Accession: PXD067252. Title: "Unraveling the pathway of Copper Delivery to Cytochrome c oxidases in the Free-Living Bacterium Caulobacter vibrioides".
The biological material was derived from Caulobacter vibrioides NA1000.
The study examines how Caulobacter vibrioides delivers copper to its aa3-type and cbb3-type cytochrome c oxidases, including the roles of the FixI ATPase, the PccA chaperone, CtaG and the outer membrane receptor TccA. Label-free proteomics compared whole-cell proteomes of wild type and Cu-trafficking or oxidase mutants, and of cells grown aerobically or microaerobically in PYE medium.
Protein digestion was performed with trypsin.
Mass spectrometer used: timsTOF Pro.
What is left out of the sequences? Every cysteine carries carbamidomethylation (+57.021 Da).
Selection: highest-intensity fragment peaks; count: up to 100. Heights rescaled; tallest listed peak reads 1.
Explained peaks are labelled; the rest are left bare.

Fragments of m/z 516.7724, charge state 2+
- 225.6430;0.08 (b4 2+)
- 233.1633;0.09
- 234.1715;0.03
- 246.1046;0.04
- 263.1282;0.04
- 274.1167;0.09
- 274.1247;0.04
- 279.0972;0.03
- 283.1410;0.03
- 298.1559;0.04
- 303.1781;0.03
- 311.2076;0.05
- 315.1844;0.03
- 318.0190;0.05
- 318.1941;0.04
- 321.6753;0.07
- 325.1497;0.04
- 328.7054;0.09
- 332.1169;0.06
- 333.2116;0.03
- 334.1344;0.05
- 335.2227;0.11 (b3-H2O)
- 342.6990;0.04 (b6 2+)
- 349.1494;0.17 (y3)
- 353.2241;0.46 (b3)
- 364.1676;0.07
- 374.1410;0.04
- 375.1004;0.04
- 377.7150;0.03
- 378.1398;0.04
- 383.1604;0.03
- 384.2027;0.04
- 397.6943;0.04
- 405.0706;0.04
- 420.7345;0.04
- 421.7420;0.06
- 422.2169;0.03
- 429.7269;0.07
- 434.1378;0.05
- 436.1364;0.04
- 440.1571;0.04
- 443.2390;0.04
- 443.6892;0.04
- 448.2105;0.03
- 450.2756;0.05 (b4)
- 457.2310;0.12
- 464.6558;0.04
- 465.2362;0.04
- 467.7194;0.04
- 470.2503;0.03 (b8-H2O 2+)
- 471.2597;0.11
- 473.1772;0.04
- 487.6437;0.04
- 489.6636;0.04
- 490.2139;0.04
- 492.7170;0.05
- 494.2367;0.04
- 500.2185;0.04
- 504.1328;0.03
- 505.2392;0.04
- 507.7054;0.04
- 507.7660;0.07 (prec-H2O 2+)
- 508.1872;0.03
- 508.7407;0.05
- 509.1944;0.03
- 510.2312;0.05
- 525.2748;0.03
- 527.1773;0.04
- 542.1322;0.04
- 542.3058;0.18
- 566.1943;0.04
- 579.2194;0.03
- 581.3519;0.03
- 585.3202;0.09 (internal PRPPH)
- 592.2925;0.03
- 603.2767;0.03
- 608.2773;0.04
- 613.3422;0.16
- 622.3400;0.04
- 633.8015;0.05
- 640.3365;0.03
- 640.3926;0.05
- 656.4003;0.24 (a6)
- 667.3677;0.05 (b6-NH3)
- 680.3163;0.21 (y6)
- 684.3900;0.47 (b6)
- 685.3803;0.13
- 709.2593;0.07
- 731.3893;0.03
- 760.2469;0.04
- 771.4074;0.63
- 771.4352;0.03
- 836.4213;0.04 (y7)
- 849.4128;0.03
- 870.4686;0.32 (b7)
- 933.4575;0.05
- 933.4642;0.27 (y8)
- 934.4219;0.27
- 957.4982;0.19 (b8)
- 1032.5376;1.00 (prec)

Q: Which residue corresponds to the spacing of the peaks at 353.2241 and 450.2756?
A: The gap comes to 97.0515. The residue that fits is proline (P), residue mass 97.0528.

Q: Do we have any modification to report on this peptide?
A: Nope.

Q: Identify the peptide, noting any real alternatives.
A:
- VPRPPHWSG [confident]